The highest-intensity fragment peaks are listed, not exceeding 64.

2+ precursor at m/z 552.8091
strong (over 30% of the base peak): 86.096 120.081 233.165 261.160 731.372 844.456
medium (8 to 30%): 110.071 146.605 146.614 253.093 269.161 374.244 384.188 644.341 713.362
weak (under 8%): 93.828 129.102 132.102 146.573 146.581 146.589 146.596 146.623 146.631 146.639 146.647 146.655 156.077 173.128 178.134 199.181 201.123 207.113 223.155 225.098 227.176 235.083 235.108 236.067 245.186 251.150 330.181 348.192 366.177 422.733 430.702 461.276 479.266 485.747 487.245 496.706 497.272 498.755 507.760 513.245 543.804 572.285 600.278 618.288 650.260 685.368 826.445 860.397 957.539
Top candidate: FILSFIDHI
Confidence: 0.99
Modified residues: none
Formula: C55H81N11O13
Calculated monoisotopic mass: 1103.6015 Da
Error: +1.9 ppm
Matched intensity: 83%
Cleavages seen: 8 of 8
Organism: Homo sapiens
Residues the ladder does not order: none
Fragment ions: imm. L/I 86.096, imm. H 110.071, imm. F 120.081, y1+ 132.102, internal-LS-CO 173.128, internal-IL-CO 199.181, internal-LS 201.123, internal-SF-CO 207.113, internal-DH-CO 225.098, internal-IL 227.176, a2+ 233.165, internal-SF 235.108, y2-H2O+ 251.150, internal-DH 253.093, b2+ 261.160, y2+ 269.161, internal-LSF-H2O 330.181, internal-LSF 348.192, y3-H2O+ 366.177, b3+ 374.244, y3+ 384.188, y7++ 422.733, b4+ 461.276, y4+ 497.272, internal-FIDH 513.245, parent-H2O++ 543.804, y5+ 644.341, y6-H2O+ 713.362, y6+ 731.372, y7-H2O+ 826.445, y7+ 844.456, y8+ 957.539

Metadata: Organism: Homo sapiens. Experimental condition: run type: fraction series; strain: SK-N-MC expressing HLA-A*02:01; material: cells; health: Ewing sarcoma; treatment: interferon gamma; dose: 100 IU/mL; time: 24 h; extract: HLA class I peptides (bb7.2 immunoprecipitation); fraction: 1. The samples were not digested with a protease. The measurements used Orbitrap Fusion as the mass spectrometer and HCD for fragmentation.